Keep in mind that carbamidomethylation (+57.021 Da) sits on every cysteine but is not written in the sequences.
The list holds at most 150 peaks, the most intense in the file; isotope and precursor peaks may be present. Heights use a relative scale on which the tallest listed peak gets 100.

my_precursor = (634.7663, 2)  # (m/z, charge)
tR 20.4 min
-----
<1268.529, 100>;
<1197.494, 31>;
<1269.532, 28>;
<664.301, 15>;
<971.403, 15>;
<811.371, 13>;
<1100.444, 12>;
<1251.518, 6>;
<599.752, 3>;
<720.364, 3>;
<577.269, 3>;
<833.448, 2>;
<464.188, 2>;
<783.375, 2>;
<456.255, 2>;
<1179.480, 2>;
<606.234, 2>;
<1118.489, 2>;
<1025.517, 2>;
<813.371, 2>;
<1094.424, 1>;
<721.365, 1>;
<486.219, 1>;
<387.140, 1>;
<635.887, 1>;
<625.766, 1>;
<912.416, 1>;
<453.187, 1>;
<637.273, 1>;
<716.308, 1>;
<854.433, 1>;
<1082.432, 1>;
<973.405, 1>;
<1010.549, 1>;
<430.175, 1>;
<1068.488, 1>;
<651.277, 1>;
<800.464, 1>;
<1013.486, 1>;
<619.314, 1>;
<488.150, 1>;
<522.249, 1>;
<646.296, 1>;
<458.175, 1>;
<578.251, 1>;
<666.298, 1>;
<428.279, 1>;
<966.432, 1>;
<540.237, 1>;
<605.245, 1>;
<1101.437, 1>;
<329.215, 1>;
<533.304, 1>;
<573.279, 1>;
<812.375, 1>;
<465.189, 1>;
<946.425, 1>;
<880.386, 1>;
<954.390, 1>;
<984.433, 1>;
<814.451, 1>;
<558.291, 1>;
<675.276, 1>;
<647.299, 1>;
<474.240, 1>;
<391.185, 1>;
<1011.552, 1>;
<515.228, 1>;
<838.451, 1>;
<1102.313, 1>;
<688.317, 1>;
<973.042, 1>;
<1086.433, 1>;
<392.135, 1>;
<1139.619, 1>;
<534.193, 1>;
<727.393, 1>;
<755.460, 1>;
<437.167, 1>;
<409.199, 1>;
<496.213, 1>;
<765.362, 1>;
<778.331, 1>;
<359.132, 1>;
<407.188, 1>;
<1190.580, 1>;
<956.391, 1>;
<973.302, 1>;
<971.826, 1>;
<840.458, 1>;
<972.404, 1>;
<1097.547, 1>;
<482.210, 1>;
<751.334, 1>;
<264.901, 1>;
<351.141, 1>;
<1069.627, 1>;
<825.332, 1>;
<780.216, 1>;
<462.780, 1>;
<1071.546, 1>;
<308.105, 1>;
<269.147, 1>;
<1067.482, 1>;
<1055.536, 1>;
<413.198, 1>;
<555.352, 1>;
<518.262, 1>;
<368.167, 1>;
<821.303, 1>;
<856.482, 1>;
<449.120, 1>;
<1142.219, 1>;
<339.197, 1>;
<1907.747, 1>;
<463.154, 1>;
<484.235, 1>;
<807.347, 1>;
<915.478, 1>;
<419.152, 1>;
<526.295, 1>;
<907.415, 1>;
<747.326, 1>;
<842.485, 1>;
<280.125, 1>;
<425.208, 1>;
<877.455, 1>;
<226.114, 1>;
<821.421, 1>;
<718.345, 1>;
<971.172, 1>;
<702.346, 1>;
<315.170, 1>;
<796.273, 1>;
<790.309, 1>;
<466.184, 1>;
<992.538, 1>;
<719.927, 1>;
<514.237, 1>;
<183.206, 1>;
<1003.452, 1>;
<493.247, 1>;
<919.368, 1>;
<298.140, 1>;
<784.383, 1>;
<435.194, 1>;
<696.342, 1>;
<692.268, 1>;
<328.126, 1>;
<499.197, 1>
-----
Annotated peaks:
| m/z | ion |
|---|---|
| 280.125 | b3-H2O+ |
| 298.140 | b3+ |
| 308.105 | int. CF |
| 464.188 | y3+ |
| 465.189 | y3+ iso1 |
| 577.269 | y4+ |
| 625.766 | p-H2O++ |
| 646.296 | y5-H2O+ |
| 647.299 | y5-H2O+ iso1 |
| 664.301 | y5+ |
| 692.268 | b6+ |
| 811.371 | y6+ |
| 812.375 | y6+ iso1 |
| 971.403 | y7+ |
| 972.404 | y7+ iso1 |
| 1082.432 | y8-H2O+ |
| 1094.424 | b9+ |
| 1100.444 | y8+ |
| 1179.480 | y9-H2O+ |
| 1197.494 | y9+ |
| 1268.529 | p+ |
| 1269.532 | p+ iso1 |
Candidate sequences:
1. APECFSLCER (0.99)
Mods: only the fixed ones
Formula: C52H81N15O18S2
Error: -11.4 ppm
Matched intensity: 73%
Backbone bonds with an ion: 8 of 9
From protein: Uncharacterized protein (PDIGIT_LOCUS14057, A0A9W4UTV7)
Precursor neutral mass: 1267.518 Da

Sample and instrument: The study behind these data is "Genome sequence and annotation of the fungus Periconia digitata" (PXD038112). The analysed material came from Periconia digitata. Protease for the digest: trypsin. Measured on timsTOF Pro.